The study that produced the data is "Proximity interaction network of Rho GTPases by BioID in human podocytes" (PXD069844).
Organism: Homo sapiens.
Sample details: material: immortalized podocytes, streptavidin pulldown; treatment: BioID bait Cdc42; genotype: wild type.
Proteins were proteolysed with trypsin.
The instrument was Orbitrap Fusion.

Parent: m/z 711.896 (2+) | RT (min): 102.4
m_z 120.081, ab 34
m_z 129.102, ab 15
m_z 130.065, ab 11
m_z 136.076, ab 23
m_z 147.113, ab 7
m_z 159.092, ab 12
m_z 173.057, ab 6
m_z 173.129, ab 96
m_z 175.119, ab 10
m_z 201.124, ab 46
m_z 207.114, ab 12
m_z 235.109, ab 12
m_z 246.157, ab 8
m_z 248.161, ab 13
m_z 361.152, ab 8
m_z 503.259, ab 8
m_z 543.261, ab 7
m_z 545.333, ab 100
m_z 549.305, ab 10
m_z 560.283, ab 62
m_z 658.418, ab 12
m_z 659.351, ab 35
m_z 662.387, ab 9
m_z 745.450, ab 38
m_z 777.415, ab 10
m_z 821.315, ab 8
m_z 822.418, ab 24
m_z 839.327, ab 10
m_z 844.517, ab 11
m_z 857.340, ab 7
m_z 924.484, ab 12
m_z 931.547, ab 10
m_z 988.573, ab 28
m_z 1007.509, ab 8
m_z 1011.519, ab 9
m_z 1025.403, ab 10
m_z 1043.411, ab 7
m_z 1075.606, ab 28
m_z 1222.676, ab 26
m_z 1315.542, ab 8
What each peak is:
- y1 +K, 147.113
- y2 +T, 248.161
- y5 +PSI, 545.333
- y6 +I, 658.418
- y7 +S, 745.450
- y8 +V, 844.517
- y9 +S, 931.547
- y10 +G, 988.573
- y11 +S, 1075.606
- y12 +F, 1222.676
- b2 +TV, 201.124
- y1-H2O, 129.102
- a2, 173.129
- int(FS-CO), 207.114
- int(FS), 235.109
- Imm-F, 120.081
ID: TVFSGSVSIPSITK, confident, 99%
Mods: none
Theoretical neutral mass: 1421.7766 Da
Explained intensity: 60%
Backbone bonds with an ion: 10 of 13
Species: Homo sapiens
Measured neutral mass: 1421.777 Da
Stretches of unproven order: T1-V2, P10-I12